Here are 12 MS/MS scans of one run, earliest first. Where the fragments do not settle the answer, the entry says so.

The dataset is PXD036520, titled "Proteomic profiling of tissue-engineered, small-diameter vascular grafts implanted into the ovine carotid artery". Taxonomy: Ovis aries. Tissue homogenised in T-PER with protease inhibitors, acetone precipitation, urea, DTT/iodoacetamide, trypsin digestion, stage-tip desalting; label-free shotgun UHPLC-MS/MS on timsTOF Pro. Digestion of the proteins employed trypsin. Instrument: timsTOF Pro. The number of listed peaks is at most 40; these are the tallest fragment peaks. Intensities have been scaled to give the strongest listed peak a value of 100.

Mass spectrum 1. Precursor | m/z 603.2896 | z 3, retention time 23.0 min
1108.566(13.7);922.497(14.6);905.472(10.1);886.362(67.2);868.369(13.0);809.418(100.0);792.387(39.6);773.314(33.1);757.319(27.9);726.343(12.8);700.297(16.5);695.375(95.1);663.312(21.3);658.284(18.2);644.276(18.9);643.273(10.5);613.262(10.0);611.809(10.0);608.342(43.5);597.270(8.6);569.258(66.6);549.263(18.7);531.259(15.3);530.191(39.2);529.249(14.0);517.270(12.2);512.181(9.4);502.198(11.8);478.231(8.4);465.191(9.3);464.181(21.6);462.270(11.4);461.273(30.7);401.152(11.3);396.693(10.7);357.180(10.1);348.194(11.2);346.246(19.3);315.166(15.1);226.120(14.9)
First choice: unassigned

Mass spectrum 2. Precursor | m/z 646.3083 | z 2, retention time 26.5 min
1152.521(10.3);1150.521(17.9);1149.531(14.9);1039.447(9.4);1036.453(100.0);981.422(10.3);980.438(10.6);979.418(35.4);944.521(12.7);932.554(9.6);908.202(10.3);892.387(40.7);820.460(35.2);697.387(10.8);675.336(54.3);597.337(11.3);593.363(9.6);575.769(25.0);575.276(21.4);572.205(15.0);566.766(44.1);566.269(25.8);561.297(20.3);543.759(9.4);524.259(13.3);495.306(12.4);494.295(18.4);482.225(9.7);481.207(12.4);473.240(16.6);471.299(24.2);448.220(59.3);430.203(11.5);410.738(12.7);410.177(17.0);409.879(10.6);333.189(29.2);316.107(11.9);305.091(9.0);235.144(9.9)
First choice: unidentified

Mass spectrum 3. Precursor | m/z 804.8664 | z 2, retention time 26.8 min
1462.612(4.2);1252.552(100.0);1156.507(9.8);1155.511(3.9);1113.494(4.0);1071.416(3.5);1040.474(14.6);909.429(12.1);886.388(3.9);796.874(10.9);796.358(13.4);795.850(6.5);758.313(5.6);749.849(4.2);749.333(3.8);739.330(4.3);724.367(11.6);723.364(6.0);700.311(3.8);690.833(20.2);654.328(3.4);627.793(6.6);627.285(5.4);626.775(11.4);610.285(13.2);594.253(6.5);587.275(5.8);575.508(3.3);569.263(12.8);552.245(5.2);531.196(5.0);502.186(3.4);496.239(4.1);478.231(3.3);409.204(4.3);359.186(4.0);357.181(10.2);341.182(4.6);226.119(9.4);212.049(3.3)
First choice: unknown

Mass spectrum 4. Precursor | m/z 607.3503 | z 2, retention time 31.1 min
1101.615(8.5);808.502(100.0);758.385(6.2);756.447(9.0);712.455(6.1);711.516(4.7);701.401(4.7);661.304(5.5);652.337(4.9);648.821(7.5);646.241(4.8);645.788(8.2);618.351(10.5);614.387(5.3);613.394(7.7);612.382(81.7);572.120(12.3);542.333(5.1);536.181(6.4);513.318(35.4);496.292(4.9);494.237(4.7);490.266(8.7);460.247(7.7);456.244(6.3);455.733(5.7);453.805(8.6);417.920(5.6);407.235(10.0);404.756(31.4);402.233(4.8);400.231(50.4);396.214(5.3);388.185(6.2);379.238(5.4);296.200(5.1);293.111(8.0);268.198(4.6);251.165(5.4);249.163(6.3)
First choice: LYEPVVIPAGR [0.90]
Interpreted peaks:
249.16 → a2
293.11 → int YE
296.20 → int PVV
388.19 → b3-H2O
400.23 → y4
404.76 → y8 2+
496.29 → y5-NH3
513.32 → y5
612.38 → y6
808.50 → y8

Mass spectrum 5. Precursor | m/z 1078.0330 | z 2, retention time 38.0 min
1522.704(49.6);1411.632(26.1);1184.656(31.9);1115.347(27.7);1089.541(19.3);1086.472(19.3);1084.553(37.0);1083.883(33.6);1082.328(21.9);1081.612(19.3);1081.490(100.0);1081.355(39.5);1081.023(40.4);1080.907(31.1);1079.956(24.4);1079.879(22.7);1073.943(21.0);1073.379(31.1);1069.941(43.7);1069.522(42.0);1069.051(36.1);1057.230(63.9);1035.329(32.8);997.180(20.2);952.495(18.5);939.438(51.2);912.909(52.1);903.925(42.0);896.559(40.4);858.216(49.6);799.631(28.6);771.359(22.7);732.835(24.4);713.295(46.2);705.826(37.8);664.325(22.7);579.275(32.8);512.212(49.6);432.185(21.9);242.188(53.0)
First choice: unknown

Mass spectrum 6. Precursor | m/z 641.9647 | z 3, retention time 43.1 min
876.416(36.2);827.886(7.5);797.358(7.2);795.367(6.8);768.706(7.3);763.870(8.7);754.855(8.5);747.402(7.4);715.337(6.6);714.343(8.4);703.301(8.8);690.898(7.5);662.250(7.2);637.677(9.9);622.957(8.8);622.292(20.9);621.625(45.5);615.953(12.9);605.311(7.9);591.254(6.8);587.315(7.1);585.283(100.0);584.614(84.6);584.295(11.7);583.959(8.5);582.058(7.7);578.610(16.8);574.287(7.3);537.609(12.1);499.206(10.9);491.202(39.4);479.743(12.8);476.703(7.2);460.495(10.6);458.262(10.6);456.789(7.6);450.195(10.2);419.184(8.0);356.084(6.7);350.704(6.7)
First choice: no confident match

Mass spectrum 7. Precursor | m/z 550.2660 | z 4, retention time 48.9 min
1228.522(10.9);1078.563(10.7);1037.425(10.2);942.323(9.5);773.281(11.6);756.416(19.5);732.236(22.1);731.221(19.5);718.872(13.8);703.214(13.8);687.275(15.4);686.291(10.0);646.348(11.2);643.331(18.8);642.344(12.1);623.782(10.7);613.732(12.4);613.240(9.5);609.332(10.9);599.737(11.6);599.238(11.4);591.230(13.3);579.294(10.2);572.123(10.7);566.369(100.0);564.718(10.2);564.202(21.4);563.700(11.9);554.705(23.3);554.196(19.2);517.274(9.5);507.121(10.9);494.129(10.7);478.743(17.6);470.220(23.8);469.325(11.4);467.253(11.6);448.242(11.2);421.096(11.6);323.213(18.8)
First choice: YEVRWSGYTHYLFWYK [0.60]
Interpreted peaks:
579.29 → y8 2+
643.33 → y4
756.42 → y5

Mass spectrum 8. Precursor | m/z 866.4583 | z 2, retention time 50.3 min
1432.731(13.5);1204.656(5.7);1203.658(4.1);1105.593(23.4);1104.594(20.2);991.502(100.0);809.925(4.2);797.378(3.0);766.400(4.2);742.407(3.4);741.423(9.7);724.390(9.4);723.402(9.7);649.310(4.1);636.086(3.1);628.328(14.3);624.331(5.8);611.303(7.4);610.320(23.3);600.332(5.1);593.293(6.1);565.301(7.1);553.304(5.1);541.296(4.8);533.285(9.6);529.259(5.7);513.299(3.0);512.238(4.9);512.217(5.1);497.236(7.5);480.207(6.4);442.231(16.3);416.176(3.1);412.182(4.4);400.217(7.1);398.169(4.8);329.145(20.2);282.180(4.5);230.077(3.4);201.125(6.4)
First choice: unidentified

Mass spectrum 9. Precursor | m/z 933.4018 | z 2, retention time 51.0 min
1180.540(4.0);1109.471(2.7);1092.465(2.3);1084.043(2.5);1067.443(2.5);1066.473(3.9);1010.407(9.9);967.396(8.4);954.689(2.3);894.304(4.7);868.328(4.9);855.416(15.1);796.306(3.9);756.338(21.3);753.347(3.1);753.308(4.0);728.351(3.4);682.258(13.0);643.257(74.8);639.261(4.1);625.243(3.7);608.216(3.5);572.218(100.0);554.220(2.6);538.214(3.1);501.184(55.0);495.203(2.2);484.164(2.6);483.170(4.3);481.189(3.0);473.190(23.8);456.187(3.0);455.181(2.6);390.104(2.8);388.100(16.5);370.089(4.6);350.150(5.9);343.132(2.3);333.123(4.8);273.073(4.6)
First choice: not identified

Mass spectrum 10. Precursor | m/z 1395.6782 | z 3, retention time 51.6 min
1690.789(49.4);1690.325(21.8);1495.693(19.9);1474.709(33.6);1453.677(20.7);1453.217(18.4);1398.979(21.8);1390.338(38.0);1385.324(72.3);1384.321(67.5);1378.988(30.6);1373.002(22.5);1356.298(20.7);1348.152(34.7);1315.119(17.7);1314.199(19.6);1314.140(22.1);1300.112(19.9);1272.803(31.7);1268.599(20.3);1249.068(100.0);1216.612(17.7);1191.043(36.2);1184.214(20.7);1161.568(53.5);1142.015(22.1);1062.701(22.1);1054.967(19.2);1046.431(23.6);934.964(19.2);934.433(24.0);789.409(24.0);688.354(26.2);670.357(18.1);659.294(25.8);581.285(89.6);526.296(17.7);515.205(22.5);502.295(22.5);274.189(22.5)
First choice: not identified

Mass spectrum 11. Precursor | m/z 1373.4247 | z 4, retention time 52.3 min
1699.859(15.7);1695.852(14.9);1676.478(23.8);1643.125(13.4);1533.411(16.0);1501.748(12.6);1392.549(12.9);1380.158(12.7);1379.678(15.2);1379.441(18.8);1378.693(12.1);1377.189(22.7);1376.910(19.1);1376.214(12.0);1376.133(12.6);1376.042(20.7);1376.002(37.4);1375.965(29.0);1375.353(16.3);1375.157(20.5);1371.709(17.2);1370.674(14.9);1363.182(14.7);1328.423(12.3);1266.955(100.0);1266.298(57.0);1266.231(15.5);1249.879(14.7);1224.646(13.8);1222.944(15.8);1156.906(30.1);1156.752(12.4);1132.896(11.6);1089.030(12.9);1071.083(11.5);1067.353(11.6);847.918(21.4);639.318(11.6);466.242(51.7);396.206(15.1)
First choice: no reliable match

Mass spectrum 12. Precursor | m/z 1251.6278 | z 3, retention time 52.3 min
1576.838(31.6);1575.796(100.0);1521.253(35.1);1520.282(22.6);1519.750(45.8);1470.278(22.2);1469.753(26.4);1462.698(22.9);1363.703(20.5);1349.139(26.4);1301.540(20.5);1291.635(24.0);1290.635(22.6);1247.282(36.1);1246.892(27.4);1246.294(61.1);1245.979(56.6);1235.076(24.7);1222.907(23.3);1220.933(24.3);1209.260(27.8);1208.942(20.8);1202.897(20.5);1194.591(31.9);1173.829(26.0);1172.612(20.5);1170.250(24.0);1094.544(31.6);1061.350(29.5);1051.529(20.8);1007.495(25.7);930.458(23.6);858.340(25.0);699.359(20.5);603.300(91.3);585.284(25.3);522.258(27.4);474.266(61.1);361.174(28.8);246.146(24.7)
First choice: no confident match